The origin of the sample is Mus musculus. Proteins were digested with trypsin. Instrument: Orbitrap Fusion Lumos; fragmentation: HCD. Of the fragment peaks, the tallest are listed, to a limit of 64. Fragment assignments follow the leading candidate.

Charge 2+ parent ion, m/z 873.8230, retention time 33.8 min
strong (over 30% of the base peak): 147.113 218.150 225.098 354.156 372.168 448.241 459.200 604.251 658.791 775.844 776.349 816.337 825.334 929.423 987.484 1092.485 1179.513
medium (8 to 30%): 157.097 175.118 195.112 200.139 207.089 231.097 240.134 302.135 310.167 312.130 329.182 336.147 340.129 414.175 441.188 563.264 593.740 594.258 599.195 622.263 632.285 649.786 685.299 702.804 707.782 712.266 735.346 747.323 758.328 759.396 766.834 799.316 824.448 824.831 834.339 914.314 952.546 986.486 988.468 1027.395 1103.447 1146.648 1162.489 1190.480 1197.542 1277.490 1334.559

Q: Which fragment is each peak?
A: 147.11 y1 | 200.14 y2-H2O | 218.15 y2 | 302.14 int TEA | 312.13 int SHS | 329.18 y3-H2O | 354.16 b3-H2O | 372.17 b3 | 441.19 b4-H2O | 448.24 y4 | 459.20 b4 | 563.26 y5 | 604.25 b5-H2O | 622.26 b5 | 632.29 y6-H3PO4 | 707.78 y12-H3PO4^2 | 735.35 b6 | 747.32 y7-H3PO4 | 824.83 precursor-H3PO4^2 | 825.33 precursor-H3PO4^2 M+1 | 914.31 y8-H3PO4 | 1027.40 y9-H3PO4 | 1277.49 y11-H3PO4

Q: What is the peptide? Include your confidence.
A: FSHSYLS(+79.97)DS(+79.97)DTEAK
Probability: 0.99

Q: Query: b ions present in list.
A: b3, b4, b5 and b6.

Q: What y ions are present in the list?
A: y1, y2, y4 and y5.

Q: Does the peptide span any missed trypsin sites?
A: None were missed.